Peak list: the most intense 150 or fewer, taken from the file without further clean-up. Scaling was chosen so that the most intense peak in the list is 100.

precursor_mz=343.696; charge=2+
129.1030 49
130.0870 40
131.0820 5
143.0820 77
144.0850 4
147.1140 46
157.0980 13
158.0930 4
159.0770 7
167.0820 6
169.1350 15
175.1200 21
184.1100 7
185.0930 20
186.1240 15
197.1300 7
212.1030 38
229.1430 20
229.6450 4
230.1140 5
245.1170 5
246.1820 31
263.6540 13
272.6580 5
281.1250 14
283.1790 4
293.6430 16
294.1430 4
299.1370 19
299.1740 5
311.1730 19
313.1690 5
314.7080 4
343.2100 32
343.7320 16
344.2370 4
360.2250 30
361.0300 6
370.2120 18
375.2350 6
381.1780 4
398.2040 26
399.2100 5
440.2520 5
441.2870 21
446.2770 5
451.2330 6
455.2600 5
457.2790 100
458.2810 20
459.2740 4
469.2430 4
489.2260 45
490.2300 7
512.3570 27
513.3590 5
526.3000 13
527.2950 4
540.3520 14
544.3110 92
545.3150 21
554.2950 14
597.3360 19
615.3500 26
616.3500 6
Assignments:
m/z 147.1140: y1 +K
m/z 246.1820: y2 +V
m/z 360.2250: y3 +N
m/z 457.2790: y4 +P
m/z 229.1430: y4^2
m/z 544.3110: y5 +S
m/z 272.6580: y5^2
m/z 615.3500: y6 +A
m/z 143.0820: b2 +AA
m/z 230.1140: b3 +S
m/z 129.1030: y1-H2O
m/z 130.0870: y1-NH3
m/z 440.2520: y4-NH3
m/z 526.3000: y5-H2O
m/z 263.6540: y5-H2O^2
m/z 597.3360: y6-H2O
m/z 299.1740: y6-H2O^2
m/z 212.1030: b3-H2O
m/z 131.0820: int AS-CO
m/z 157.0980: int SP-CO
m/z 159.0770: int AS
m/z 167.0820: int SP-H2O
m/z 185.0930: int SP
m/z 281.1250: int SPN-H2O
m/z 299.1370: int SPN
m/z 311.1730: int PNV
m/z 398.2040: int SPNV
m/z 144.0850: b2 isotope
m/z 229.6450: y4^2 isotope
m/z 399.2100: int SPNV isotope
m/z 458.2810: y4 isotope
m/z 545.3150: y5 isotope
m/z 616.3500: y6 isotope
ID: AASPNVK [very strong]
Mods: none
Monoisotopic mass: 685.3759 Da
Share of listed intensity explained: 70%
Bond coverage: 6 of 6

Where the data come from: The sample was sourced from Arabidopsis thaliana. enzyme=trypsin. The data come from Q Exactive.